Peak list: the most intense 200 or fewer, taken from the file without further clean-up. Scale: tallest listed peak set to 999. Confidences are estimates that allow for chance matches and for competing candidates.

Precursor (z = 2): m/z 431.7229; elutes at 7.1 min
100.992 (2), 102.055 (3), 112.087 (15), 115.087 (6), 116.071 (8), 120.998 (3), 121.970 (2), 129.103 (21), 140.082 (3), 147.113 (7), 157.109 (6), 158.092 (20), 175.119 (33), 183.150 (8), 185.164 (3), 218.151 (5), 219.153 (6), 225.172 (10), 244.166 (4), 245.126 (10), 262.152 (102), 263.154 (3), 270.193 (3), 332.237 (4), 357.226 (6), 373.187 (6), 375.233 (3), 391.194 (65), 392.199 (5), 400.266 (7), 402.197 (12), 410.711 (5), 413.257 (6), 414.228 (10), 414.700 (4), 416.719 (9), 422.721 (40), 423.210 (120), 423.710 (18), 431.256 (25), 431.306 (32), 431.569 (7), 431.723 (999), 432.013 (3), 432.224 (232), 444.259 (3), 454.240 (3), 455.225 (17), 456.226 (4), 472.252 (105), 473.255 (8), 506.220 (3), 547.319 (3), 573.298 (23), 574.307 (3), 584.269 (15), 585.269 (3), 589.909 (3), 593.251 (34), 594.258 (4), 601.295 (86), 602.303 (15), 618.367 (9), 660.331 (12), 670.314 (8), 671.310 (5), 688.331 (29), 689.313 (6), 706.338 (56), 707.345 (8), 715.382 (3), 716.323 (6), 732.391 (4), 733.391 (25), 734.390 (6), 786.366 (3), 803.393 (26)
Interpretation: RLSDESR (almost certain)
Modifications: none
Chemical formula: C33H59N13O14
Precursor mass error: +0.9 ppm
Bonds covered: 6 of 6
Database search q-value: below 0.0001
Neutral mass: 861.431 Da
Order taken from the database: none
Assignments:
431.72  precursor++
432.22  precursor++ 13C
423.21  precursor-NH3++
472.25  b4
262.15  y2
601.30  b5
391.19  y3
706.34  y6
422.72  precursor-H2O++
593.25  y5
175.12  y1
688.33  b6
573.30  a5
158.09  y1-NH3
423.71  precursor-NH3++ 13C
455.23  b4-NH3
112.09  imm R-NH3
584.27  b5-NH3
602.30  b5 13C
660.33  a6
245.13  y2-NH3
473.26  b4 13C
670.31  b6-H2O
707.35  y6 13C
689.31  y6-NH3
157.11  y1-H2O
373.19  y3-H2O
357.23  b3
392.20  y3 13C
594.26  y5 13C
456.23  b4-NH3 13C
585.27  b5-NH3 13C
444.26  a4
574.31  a5 13C
454.24  b4-H2O
263.15  y2 13C
506.22  y4
270.19  b2
102.06  imm E

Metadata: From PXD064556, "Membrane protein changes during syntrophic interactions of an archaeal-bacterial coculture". The study covers Nitratidesulfovibrio vulgaris str. Hildenborough and Methanococcus maripaludis S2. Conditions of this sample: treatment: monoculture; material: whole cells; medium: CCMA medium, anaerobic, 37 °C; time: stationary phase. For digestion, trypsin was used. Spectra were recorded on Orbitrap Exploris 480 using HCD fragmentation.